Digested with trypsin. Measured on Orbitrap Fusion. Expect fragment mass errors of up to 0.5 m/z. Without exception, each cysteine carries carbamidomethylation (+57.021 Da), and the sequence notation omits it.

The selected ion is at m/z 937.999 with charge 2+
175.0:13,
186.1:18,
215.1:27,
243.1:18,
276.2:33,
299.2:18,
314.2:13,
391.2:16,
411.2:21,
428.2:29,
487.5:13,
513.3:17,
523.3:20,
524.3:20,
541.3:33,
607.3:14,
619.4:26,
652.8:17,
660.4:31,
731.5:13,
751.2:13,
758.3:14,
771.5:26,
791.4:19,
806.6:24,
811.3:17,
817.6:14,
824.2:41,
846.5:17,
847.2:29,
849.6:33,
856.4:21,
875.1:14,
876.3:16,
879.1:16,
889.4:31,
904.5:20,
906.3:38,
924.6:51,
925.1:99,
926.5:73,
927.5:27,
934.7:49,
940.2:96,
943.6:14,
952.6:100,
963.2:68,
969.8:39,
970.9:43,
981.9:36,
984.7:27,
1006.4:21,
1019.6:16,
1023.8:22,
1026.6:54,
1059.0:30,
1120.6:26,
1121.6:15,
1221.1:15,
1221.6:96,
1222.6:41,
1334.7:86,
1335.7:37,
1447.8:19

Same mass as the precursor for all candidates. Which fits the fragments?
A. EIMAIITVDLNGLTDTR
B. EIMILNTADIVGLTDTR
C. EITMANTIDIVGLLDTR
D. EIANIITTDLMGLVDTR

D; EIANIITTDLMGLVDTR. Compare the matched b and y ions: 6 for A, 6 for B, 5 for C and 16 for D.

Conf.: 99%
Interpreted peaks:
m/z 175.0: y1
m/z 215.1: a2
m/z 243.1: b2
m/z 276.2: y2
m/z 314.2: b3
m/z 391.2: y3
m/z 411.2: b4-NH3
m/z 428.2: b4
m/z 513.3: a5
m/z 523.3: b5-H2O
m/z 541.3: b5
m/z 660.4: y6
m/z 791.4: y7
m/z 856.4: b8
m/z 904.5: y8
m/z 1019.6: y9
m/z 1120.6: y10
m/z 1121.6: y10 M+1
m/z 1221.6: y11
m/z 1222.6: y11 M+1
m/z 1334.7: y12
m/z 1335.7: y12 M+1
m/z 1447.8: y13